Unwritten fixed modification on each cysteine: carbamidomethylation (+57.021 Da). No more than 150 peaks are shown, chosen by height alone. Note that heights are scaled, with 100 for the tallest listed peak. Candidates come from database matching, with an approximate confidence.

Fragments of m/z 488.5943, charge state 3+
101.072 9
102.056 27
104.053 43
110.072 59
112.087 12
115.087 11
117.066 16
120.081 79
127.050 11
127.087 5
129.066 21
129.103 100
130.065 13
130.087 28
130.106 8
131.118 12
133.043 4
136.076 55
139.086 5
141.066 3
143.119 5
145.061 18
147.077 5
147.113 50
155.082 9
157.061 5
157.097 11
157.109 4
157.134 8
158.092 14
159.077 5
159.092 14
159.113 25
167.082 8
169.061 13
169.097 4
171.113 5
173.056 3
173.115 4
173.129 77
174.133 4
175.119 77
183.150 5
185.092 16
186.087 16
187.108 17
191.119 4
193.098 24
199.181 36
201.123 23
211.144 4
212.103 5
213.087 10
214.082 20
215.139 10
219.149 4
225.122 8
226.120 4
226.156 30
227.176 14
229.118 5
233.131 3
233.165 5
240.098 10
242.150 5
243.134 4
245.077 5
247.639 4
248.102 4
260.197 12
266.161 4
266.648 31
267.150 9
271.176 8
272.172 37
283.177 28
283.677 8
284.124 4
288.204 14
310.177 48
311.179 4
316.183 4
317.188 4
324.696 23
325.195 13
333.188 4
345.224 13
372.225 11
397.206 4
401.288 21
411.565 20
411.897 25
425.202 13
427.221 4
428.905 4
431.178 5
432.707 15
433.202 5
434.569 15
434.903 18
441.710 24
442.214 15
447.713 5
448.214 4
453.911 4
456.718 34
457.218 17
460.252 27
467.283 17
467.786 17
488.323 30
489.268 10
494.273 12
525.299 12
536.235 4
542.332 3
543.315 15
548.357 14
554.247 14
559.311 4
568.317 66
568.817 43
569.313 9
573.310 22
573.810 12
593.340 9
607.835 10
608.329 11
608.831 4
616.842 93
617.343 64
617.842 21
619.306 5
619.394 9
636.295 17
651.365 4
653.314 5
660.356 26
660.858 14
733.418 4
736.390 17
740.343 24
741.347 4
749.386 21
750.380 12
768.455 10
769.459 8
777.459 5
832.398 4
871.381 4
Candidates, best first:
1) GSSPSDRGTAFIIR (99%)
Mass error: +5.6 ppm
Intensity explained: 31%
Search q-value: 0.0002
Protein match: Cation-independent mannose-6-phosphate receptor (Igf2r, Q07113)
Position in protein: 1019-1032
Neutral mass: 1462.761 Da
Residues whose order the peaks leave open: G1-S2, S5-D6, G8-T9
Peak identities:
| m/z | ion |
|---|---|
| 112.087 | immonium R-NH3 |
| 117.066 | a2 |
| 120.081 | immonium F |
| 127.050 | b2-H2O |
| 145.061 | b2 |
| 157.109 | y1-H2O |
| 158.092 | y1-NH3 |
| 175.119 | y1 |
| 214.082 | b3-H2O |
| 271.176 | y2-NH3 |
| 288.204 | y2 |
| 401.288 | y3 |
| 411.565 | y11 3+ |
| 411.897 | y11 3+ isotope |
| 467.283 | y8 2+ |
| 467.786 | y8 2+ isotope |
| 548.357 | y4 |
| 559.311 | y10-H2O 2+ |
| 568.317 | y10 2+ |
| 568.817 | y10 2+ isotope |
| 607.835 | y11-H2O 2+ |
| 608.329 | y11-NH3 2+ |
| 608.831 | y11-NH3 2+ isotope |
| 616.842 | y11 2+ |
| 617.343 | y11 2+ isotope |
| 617.842 | y11 2+ 2nd isotope |
| 619.394 | y5 |
| 660.356 | y12 2+ |
| 660.858 | y12 2+ isotope |
| 777.459 | y7 |

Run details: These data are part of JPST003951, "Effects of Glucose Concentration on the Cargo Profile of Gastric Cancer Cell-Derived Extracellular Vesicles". organism=Mus musculus. Recorded for this sample: strain: GAN-KP gastric cancer cells; material: extracellular vesicles from conditioned medium. Peptides were generated by digestion with trypsin. Instrument: Q Exactive.